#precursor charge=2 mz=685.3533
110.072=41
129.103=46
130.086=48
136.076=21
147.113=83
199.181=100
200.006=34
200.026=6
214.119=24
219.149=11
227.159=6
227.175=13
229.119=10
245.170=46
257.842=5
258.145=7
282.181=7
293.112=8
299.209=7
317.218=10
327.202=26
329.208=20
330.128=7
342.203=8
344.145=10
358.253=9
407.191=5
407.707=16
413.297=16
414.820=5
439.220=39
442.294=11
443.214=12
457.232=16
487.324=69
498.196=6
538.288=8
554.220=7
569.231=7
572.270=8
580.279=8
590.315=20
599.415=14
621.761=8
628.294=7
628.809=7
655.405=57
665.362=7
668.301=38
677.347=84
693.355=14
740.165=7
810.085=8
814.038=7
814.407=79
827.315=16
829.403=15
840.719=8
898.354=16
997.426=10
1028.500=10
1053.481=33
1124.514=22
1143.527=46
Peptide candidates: {"LIDDVHSSADAVK": "99%"}
Chemical formula: C58H96N16O22; Error: +2.6 ppm; Share of listed intensity explained: 58%; Backbone bonds with an ion: 10 of 12; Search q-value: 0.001; Neutral mass: 1368.692 Da
Fragment annotation:
110.072=41 "immonium H"
129.103=46 "y1-H2O"
130.086=48 "y1-NH3"
136.076=21 "n/a"
147.113=83 "y1"
199.181=100 "a2"
200.006=34 "n/a"
200.026=6 "n/a"
214.119=24 "n/a"
219.149=11 "n/a"
227.159=6 "n/a"
227.175=13 "b2"
229.119=10 "int. ID"
245.170=46 "n/a"
257.842=5 "n/a"
258.145=7 "n/a"
282.181=7 "n/a"
293.112=8 "n/a"
299.209=7 "y3-H2O"
317.218=10 "y3"
327.202=26 "n/a"
329.208=20 "n/a"
330.128=7 "int. DDV"
342.203=8 "b3"
344.145=10 "int. IDD"
358.253=9 "n/a"
407.191=5 "n/a"
407.707=16 "y8^2"
413.297=16 "n/a"
414.820=5 "n/a"
439.220=39 "b4-H2O"
442.294=11 "n/a"
443.214=12 "int. IDDV"
457.232=16 "b4"
487.324=69 "n/a"
498.196=6 "n/a"
538.288=8 "b5-H2O"
554.220=7 "n/a"
569.231=7 "n/a"
572.270=8 "y11^2"
580.279=8 "n/a"
590.315=20 "y6"
599.415=14 "n/a"
621.761=8 "n/a"
628.294=7 "n/a"
628.809=7 "y12^2"
655.405=57 "n/a"
665.362=7 "a6"
668.301=38 "n/a"
677.347=84 "y7"
693.355=14 "b6"
740.165=7 "n/a"
810.085=8 "n/a"
814.038=7 "n/a"
814.407=79 "y8"
827.315=16 "n/a"
829.403=15 "n/a"
840.719=8 "n/a"
898.354=16 "n/a"
997.426=10 "n/a"
1028.500=10 "y10"
1053.481=33 "b10"
1124.514=22 "b11"
1143.527=46 "y11"

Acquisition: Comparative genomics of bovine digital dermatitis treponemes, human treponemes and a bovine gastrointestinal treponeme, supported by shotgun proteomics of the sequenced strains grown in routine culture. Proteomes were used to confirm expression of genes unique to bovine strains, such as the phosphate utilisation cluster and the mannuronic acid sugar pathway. Recorded for this sample: organism: Treponema phagedenis; material: cell pellet. Proteolysis was carried out with trypsin. Instrument of acquisition: Q Exactive.